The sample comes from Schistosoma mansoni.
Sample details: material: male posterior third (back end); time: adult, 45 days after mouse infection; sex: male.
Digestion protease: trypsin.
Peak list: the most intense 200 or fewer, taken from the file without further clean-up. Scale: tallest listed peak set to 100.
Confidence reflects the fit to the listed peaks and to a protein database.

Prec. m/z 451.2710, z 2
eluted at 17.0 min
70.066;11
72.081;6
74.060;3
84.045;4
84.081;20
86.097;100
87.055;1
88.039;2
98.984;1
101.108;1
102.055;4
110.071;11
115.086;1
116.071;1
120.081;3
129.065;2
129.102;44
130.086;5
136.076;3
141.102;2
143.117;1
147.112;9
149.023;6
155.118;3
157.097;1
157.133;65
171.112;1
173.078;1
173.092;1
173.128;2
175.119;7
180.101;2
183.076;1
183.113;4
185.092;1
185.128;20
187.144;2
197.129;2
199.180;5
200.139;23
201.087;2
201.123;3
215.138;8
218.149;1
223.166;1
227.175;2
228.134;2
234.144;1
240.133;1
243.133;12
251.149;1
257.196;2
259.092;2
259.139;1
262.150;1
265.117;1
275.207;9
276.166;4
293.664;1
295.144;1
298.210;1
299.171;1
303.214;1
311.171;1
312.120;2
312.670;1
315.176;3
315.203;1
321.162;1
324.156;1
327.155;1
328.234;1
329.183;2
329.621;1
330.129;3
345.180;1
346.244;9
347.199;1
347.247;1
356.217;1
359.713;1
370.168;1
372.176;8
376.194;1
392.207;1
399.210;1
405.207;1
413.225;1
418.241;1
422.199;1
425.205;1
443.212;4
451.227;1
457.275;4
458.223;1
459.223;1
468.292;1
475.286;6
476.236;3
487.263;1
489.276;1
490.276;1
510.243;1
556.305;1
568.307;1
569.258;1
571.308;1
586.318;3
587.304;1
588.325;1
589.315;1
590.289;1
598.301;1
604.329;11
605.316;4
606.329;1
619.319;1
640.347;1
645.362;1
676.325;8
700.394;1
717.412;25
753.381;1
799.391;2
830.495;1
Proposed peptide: ALLEEAKK
Probability correct: 99%
Elemental formula: C40H72N10O13
Monoisotopic mass: 900.5280 Da
Explained intensity: 75%
Backbone bonds with an ion: 7 of 7
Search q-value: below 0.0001
Species: Schistosoma mansoni
Residues the ladder does not order: none
Ion assignments: 86.097 L/I immonium | 157.133 a2 | 129.102 y1-H2O | 717.412 y6 | 200.139 int. AK | 84.081 K-NH3 immonium | 185.128 b2 | 243.133 int. LE | 604.329 y5 | 346.244 y3 | 275.207 y2 | 147.112 y1 | 372.176 int. LEE | 215.138 int. LE-CO | 475.286 y4 | 199.180 int. LL-CO | 130.086 y1-NH3 | 457.275 y4-H2O | 443.212 int. LEEA | 84.045 E-H2O immonium | 102.055 E immonium | 330.129 int. EEA | 586.318 y5-H2O | 259.092 int. EE | 201.087 int. EA | 329.183 int. EAK | 257.196 y2-H2O | 227.175 int. LL | 312.120 int. EEA-H2O | 173.092 int. EA-CO | 311.171 int. EAK-H2O | 101.108 K immonium | 298.210 b3 | 587.304 y5-NH3 | 183.076 int. EA-H2O | 458.223 int. EEAK | 328.234 y3-H2O | 830.495 y7 | 293.664 y5-H2O 2+ | 347.247 y3 13C | 356.217 int. LLE | 459.223 int. EEAK 13C